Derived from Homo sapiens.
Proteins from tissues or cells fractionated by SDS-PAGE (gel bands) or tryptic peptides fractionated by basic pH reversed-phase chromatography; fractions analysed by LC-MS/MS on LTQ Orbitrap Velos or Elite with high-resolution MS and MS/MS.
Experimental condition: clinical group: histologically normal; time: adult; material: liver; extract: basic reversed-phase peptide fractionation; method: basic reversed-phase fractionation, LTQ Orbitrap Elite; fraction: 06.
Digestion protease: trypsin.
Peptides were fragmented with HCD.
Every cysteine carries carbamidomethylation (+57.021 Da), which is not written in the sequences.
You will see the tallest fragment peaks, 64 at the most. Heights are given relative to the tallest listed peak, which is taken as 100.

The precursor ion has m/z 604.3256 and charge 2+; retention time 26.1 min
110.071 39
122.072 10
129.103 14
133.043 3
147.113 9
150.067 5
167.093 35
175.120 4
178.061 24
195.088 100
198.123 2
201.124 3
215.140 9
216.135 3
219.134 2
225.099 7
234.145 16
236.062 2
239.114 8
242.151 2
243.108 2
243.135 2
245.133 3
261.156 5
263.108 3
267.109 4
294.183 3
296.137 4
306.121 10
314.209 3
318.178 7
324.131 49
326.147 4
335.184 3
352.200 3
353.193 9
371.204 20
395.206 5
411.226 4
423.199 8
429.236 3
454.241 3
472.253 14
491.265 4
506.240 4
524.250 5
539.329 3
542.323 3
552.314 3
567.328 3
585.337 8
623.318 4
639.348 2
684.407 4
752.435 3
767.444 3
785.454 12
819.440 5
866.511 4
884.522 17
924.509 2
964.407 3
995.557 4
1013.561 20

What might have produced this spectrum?
#1 GHEVTVLTHSK (confident, 99%)

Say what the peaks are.
y1 at 147.113, y2 at 234.145, y3 at 371.204, y4 at 472.253, y5 at 585.337, y6 at 684.407, y7 at 785.454, y8 at 884.522, y9 at 1013.561, b2 at 195.088, b3 at 324.131, b4 at 423.199, b5 at 524.250, b6 at 623.318, y1-H2O at 129.103, y2-H2O at 216.135, y3-H2O at 353.193, y4-H2O at 454.241, y5-H2O at 567.328, y7-H2O at 767.444, y8-H2O at 866.511, y9-H2O at 995.557, b3-H2O at 306.121, b5-H2O at 506.240, b8-H2O at 819.440, a2 at 167.093, a3 at 296.137, a4 at 395.206, int VT at 201.124, int LT at 215.140, int HS at 225.099, int TH at 239.114, int HE at 267.109, int TVL at 314.209, int THS at 326.147, int LTH at 352.200, int EVTV at 429.236, immonium H at 110.071